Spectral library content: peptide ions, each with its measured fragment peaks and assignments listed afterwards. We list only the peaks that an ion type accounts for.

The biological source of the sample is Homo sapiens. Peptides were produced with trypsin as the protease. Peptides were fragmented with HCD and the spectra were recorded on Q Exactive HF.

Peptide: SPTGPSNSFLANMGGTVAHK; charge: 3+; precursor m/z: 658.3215
(104.053;291) [M immonium],
(110.072;260) [H immonium],
(120.081;999) [F immonium],
(129.102;311) [y1-H2O],
(130.086;175) [y1-NH3],
(147.113;334) [y1],
(157.097;233) [a2],
(185.092;146) [b2],
(186.087;149) [internal AN],
(284.171;263) [y2],
(355.209;177) [y3],
(612.347;150) [y6],
(669.368;658) [y7],
(728.320;222) [b8],
(800.408;170) [y8],
(858.369;147) [b9-NH3],
(875.393;275) [b9],
(914.449;209) [y9],
(985.494;172) [y10]
Reliability: very strong

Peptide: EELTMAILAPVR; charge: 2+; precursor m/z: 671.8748
(104.053;999) [M immonium],
(175.119;449) [y1],
(215.139;236) [internal LT],
(231.097;337) [a2],
(241.081;275) [b2-H2O],
(259.092;782) [b2],
(371.240;494) [y3],
(442.278;664) [y4],
(455.214;349) [b4-H2O],
(555.362;803) [y5],
(668.447;601) [y6],
(739.483;880) [y7],
(870.523;543) [y8],
(971.573;540) [y9]
Reliability: very strong

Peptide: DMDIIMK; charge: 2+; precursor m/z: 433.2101
(104.053;183) [M immonium],
(129.102;254) [y1-H2O],
(130.086;211) [y1-NH3],
(147.112;425) [y1],
(201.123;165) [internal DI-CO],
(219.079;999) [a2],
(227.175;49) [internal II],
(229.064;50) [b2-H2O],
(229.118;317) [internal DI],
(247.074;179) [b2],
(260.143;64) [y2-H2O],
(278.152;556) [y2],
(342.201;301) [internal DII],
(362.101;168) [b3],
(391.236;235) [y3],
(504.323;144) [y4],
(619.347;539) [y5]
Reliability: very strong

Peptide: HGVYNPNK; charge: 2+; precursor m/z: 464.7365
(110.072;738) [H immonium],
(129.102;999) [y1-H2O],
(130.086;154) [y1-NH3],
(136.076;144) [Y immonium],
(147.113;283) [y1],
(195.088;94) [b2],
(261.156;118) [y2],
(294.152;71) [b3],
(341.182;47) [y3-NH3],
(358.209;103) [y3],
(455.226;107) [y4-NH3],
(457.220;63) [b4],
(571.262;185) [b5]
Reliability: very strong

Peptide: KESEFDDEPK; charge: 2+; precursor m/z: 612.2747
(101.108;72) [a1],
(120.081;222) [F immonium],
(129.102;999) [y1-H2O],
(130.086;66) [y1-NH3],
(147.112;196) [y1],
(226.154;160) [y2-H2O],
(240.134;244) [b2-H2O],
(244.165;888) [y2],
(258.142;97) [b2],
(355.197;208) [y3-H2O],
(488.234;140) [y4],
(603.264;117) [y5],
(603.763;161) [precursor-NH3²⁺],
(750.329;109) [y6],
(851.343;93) [b7],
(966.402;345) [y8],
(980.381;133) [b8],
(1095.443;218) [y9]
Reliability: very strong